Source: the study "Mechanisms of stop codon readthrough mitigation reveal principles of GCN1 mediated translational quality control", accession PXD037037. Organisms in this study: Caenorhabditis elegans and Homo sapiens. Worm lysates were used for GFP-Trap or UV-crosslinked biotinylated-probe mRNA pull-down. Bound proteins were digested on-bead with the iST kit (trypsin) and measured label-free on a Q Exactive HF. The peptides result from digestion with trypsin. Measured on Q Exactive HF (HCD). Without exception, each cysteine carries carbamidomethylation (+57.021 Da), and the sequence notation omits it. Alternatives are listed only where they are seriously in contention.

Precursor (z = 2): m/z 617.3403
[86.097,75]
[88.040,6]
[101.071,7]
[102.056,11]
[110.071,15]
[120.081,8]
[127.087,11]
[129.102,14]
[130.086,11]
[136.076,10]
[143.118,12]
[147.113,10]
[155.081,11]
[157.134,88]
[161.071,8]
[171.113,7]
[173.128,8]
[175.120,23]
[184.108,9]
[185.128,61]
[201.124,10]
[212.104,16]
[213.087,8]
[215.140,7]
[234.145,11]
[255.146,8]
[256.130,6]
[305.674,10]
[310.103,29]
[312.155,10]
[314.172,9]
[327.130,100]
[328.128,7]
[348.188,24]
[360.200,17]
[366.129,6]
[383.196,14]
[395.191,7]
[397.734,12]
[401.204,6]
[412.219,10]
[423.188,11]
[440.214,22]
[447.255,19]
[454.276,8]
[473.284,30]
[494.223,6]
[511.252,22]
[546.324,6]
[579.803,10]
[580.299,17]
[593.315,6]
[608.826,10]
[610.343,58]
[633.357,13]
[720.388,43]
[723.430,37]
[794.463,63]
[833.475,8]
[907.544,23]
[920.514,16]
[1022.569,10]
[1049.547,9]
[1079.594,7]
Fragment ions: 147.113 -> y1 +K, 234.145 -> y2 +S, 348.188 -> y3 +N, 447.255 -> y4 +V, 546.324 -> y5 +V, 633.357 -> y6 +S, 720.388 -> y7 +S, 833.475 -> y8 +I, 920.514 -> y9 +S, 1049.547 -> y10 +E, 185.128 -> b2 +AL, 314.172 -> b3 +E, 401.204 -> b4 +S, 129.102 -> y1-H2O, 130.086 -> y1-NH3, 383.196 -> b4-H2O, 157.134 -> a2, 608.826 -> prec-NH3^2, 86.097 -> L/I immonium, 102.056 -> E immonium
Peptide call: ALESISSVVNSK - almost certain
Chemical formula: C52H92N14O20 | Monoisotopic mass: 1232.6612 Da | Share of listed intensity explained: 39% | From protein: Domain of unknown function WSN domain-containing protein (CELE_Y57G7A.6, O76623) | Organism: Caenorhabditis elegans | Stretches of unproven order: A1-L2